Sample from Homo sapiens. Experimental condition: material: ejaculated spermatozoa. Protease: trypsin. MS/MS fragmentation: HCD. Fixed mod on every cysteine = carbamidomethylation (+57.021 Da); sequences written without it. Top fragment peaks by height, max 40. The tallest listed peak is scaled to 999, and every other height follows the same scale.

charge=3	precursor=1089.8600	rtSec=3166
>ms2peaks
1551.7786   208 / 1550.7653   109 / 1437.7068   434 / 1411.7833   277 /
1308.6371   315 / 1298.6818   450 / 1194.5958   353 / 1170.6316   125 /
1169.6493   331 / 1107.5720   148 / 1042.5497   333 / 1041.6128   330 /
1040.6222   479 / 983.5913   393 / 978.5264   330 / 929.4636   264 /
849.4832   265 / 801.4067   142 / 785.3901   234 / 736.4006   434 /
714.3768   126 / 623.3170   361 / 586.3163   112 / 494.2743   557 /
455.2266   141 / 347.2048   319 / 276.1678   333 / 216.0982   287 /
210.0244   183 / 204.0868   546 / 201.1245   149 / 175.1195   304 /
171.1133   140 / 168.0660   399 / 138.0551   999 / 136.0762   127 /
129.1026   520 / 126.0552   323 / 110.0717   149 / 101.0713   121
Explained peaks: 175.1195: y1, 276.1678: y2, 347.2048: y3, 494.2743: y4, 623.3170: y5, 736.4006: y6, 849.4832: y7, 978.5264: y8, 1107.5720: y9, 1194.5958: y10, 1308.6371: y11, 1437.7068: y12, 1550.7653: y13, 586.3163: b5, 714.3768: b6, 801.4067: b7, 929.4636: b8, 1042.5497: b9, 455.2266: b4-H2O, 201.1245: internal-IS, 216.0982: internal-SQ, 101.0713: Q immonium, 1551.7786: y13 13C
Rank 1: KSQELQSQISQCNNALENSEELLEFATR selected as M+1
Assignment confidence: 90%
Other contenders: none
Formula: C135H220N40O52S | Monoisotopic mass: 3265.5521 Da | Share of listed intensity explained: 51% | Backbone bonds with an ion: 18 of 27 | Source protein: FSD1-like protein (FSD1L, Q9BXM9) | Measured neutral mass: 3266.558 Da (M+1 peak)